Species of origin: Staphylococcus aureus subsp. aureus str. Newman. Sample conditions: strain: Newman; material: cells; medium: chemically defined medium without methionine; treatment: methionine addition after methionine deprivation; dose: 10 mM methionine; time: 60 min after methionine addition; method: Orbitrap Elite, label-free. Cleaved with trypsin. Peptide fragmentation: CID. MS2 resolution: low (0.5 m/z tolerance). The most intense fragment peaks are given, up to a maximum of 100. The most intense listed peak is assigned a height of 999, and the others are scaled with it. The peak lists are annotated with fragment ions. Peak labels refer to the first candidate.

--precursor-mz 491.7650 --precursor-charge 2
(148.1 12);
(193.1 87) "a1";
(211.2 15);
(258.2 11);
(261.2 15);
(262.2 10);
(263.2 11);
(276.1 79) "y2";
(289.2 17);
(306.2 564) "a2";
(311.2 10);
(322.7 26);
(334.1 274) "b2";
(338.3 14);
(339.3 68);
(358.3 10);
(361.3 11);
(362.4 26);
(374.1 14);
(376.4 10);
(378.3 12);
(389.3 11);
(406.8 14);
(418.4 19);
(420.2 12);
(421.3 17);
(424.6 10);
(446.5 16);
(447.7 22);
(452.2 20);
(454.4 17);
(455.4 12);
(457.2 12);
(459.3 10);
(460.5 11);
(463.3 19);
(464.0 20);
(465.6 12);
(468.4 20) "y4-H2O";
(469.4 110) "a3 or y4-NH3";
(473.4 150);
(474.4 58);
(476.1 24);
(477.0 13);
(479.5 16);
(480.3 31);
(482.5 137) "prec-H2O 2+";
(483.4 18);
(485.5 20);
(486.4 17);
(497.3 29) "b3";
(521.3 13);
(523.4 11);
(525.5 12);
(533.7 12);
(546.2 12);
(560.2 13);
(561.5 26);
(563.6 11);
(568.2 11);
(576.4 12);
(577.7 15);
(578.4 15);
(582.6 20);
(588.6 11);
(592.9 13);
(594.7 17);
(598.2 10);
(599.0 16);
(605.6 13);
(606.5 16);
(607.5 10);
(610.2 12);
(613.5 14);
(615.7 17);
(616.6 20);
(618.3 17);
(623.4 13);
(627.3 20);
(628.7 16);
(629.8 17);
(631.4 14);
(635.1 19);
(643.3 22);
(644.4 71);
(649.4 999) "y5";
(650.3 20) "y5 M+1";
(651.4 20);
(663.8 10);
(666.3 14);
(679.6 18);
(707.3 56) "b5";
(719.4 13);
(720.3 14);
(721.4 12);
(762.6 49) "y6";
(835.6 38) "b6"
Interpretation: (+57.02)-YLYPIKE (high)
PTMs: carbamidomethylation on the N-terminus
Elemental formula: C48H71N9O13
Error: -1.7 ppm
Share of listed intensity explained: 61%
Organism: Staphylococcus aureus
Precursor neutral mass: 981.515 Da